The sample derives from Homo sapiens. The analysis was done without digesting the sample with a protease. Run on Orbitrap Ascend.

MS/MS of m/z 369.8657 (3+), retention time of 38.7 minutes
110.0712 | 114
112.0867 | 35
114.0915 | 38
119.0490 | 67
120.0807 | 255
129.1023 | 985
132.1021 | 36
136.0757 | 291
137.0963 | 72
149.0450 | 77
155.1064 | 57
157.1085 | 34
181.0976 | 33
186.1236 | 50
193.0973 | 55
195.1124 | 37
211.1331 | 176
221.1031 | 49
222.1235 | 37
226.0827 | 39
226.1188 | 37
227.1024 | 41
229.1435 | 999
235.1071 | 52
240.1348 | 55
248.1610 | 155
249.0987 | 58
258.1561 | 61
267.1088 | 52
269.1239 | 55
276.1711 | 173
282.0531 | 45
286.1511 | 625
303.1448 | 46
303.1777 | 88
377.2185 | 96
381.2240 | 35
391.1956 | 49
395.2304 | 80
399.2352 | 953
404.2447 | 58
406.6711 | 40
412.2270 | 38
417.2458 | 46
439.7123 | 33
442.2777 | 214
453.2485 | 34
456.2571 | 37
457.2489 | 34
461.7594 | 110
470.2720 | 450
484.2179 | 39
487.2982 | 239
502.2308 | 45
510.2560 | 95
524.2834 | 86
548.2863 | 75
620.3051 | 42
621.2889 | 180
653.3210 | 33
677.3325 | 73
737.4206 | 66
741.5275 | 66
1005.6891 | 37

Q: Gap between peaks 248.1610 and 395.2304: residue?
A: Gap of 147.0694 observed, consistent with residue mass 147.0684 for phenylalanine (F).

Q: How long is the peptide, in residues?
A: A total of 9 residues.

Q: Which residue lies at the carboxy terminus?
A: The residue is threonine (T).

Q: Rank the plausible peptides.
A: REIAQDFKT (99%)

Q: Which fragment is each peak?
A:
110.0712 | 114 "?"
112.0867 | 35 "R-NH3 immonium"
114.0915 | 38 "?"
119.0490 | 67 "?"
120.0807 | 255 "F immonium"
129.1023 | 985 "?"
132.1021 | 36 "?"
136.0757 | 291 "?"
137.0963 | 72 "?"
149.0450 | 77 "?"
155.1064 | 57 "?"
157.1085 | 34 "?"
181.0976 | 33 "?"
186.1236 | 50 "?"
193.0973 | 55 "?"
195.1124 | 37 "?"
211.1331 | 176 "?"
221.1031 | 49 "?"
222.1235 | 37 "?"
226.0827 | 39 "?"
226.1188 | 37 "?"
227.1024 | 41 "?"
229.1435 | 999 "?"
235.1071 | 52 "?"
240.1348 | 55 "?"
248.1610 | 155 "y2"
249.0987 | 58 "?"
258.1561 | 61 "a2"
267.1088 | 52 "?"
269.1239 | 55 "b2-NH3"
276.1711 | 173 "?"
282.0531 | 45 "?"
286.1511 | 625 "b2"
303.1448 | 46 "?"
303.1777 | 88 "?"
377.2185 | 96 "y3-H2O"
381.2240 | 35 "b3-H2O"
391.1956 | 49 "internal-DFK"
395.2304 | 80 "y3"
399.2352 | 953 "b3"
404.2447 | 58 "?"
406.6711 | 40 "?"
412.2270 | 38 "?"
417.2458 | 46 "?"
439.7123 | 33 "?"
442.2777 | 214 "a4"
453.2485 | 34 "b4-NH3"
456.2571 | 37 "?"
457.2489 | 34 "?"
461.7594 | 110 "?"
470.2720 | 450 "b4"
484.2179 | 39 "?"
487.2982 | 239 "?"
502.2308 | 45 "?"
510.2560 | 95 "y4"
524.2834 | 86 "?"
548.2863 | 75 "?"
620.3051 | 42 "y5-H2O"
621.2889 | 180 "y5-NH3"
653.3210 | 33 "?"
677.3325 | 73 "?"
737.4206 | 66 "?"
741.5275 | 66 "?"
1005.6891 | 37 "?"

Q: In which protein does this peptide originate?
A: Histone H3.3 (H3-3A, P84243), residues 73 to 81; number of other genes with the same peptide: 3.

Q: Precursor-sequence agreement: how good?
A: Error +2.9 ppm vs. calculated m/z 369.8646.